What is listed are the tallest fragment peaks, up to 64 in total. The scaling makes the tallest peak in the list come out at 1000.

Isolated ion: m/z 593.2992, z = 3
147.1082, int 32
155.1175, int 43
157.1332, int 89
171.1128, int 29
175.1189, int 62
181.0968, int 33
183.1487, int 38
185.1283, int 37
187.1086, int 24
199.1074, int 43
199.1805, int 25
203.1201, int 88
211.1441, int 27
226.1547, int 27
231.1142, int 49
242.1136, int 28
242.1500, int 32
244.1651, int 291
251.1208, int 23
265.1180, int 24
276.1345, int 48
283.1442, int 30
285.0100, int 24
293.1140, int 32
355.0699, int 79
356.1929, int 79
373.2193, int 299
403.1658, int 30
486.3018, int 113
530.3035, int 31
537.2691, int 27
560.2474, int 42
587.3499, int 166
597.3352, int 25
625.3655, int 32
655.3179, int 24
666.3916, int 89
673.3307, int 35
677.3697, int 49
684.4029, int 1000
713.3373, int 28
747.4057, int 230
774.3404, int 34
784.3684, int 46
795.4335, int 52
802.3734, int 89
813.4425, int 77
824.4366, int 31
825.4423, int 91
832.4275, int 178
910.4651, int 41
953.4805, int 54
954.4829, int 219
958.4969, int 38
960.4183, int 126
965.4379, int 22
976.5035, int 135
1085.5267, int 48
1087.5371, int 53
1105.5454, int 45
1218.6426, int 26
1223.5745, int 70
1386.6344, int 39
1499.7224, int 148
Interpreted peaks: 175.1189: y1 +R, 373.2193: y3 +PT, 486.3018: y4 +I, 587.3499: y5 +T, 684.4029: y6 +P, 813.4425: y7 +E, 976.5035: y8 +Y, 1105.5454: y9 +E, 1218.6426: y10 +L, 185.1283: b2 +AL, 242.1500: b3 +G, 560.2474: b6 +ASC[Carbamidomethyl], 673.3307: b7 +L, 802.3734: b8 +E, 965.4379: b9 +Y, 356.1929: y3-NH3, 666.3916: y6-H2O, 795.4335: y7-H2O, 958.4969: y8-H2O, 1087.5371: y9-H2O, 655.3179: b7-H2O, 784.3684: b8-H2O, 157.1332: a2, 171.1128: LG internal, 181.0968: PT-H2O internal, 183.1487: IP-CO internal, 199.1074: PT internal, 211.1441: IP internal, 265.1180: EY-CO internal, 293.1140: EY internal, 403.1658: C[Carbamidomethyl]LE internal
Putative IDs: {"ALGASC[Carbamidomethyl]LEYEPTIPTR": "near certain"}
Modified residues: carbamidomethylation on C6
Calculated monoisotopic mass: 1776.8716 Da
Error: +2.3 ppm
Cleavages seen: 11 of 15
Precursor neutral mass: 1776.876 Da
Stretches of unproven order: A1-L2, A4-C6, P14-T15

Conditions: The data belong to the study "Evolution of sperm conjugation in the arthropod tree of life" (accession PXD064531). Sample details: organism: Cuerna striata; material: spermatostyles (pooled from several males); extract: SDS-PAGE gel slice, in-gel tryptic digest; fraction: gel slice 2. Protease for the digest: trypsin. The instrument used was Orbitrap Fusion Lumos.